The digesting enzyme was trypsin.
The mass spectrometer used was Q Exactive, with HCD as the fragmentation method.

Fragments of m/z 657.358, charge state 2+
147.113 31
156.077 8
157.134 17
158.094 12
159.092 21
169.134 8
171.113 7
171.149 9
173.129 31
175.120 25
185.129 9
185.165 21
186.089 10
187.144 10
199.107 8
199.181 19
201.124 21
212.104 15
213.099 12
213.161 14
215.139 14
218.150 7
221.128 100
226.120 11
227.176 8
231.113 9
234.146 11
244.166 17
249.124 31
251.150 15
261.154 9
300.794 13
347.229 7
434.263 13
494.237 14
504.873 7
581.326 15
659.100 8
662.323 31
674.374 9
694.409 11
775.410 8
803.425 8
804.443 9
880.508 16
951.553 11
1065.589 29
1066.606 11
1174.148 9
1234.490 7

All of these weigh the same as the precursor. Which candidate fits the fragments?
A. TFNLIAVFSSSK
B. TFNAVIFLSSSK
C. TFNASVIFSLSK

C: TFNASVIFSLSK. Counting the matched b and y ions gives 5 for A, 6 for B and 10 for C.

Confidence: high, 99%
Matched peaks:
| m/z | ion |
|---|---|
| 221.128 | a2+ |
| 249.124 | b2+ |
| 147.113 | y1+ |
| 1065.589 | y10+ |
| 880.508 | y8+ |
| 581.326 | y5+ |
| 434.263 | y4+ |
| 694.409 | y6+ |
| 234.146 | y2+ |
| 951.553 | y9+ |
| 231.113 | b2-H2O+ |
| 347.229 | y3+ |